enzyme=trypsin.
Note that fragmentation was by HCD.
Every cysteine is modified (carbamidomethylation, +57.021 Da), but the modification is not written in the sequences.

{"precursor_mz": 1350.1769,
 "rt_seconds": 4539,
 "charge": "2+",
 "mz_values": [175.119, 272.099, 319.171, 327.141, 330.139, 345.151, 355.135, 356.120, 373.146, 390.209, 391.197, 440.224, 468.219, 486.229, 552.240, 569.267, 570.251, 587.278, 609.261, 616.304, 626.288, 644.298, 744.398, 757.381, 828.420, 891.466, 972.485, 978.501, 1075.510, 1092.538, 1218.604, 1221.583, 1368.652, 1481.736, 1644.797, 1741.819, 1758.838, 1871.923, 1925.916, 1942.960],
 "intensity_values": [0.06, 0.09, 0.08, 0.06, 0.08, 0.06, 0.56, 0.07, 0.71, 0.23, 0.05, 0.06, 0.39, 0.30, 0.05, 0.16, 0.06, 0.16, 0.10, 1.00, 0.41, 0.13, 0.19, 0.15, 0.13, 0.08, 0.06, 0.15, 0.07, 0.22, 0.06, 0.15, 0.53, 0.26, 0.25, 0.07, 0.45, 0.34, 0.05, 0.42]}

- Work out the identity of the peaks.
  175.119 y(1) +R
319.171 y(3) +GS
390.209 y(4) +A
616.304 y(6) +PE
744.398 y(7) +K
891.466 y(8) +F
978.501 y(9) +S
1092.538 y(10) +N
1221.583 y(11) +E
1368.652 y(12) +F
1481.736 y(13) +I
1644.797 y(14) +Y
1758.838 y(15) +N
1871.923 y(16) +L
1942.960 y(17) +A
272.099 b(3) +[Carbamyl]-GGN
373.146 b(4) +T
486.229 b(5) +L
587.278 b(6) +T
644.298 b(7) +G
757.381 b(8) +L
828.420 b(9) +A
1218.604 b(12) +LNY
1075.510 y(10)-NH3
1741.819 y(15)-NH3
355.135 b(4)-H2O
356.120 b(4)-NH3
468.219 b(5)-H2O
569.267 b(6)-H2O
570.251 b(6)-NH3
626.288 b(7)-H2O
345.151 a(4)
391.197 internal LNY

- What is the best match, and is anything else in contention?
  [Carbamyl]-GGNTLTGLALNYIFENSFKPEAGSR (confidence 99%)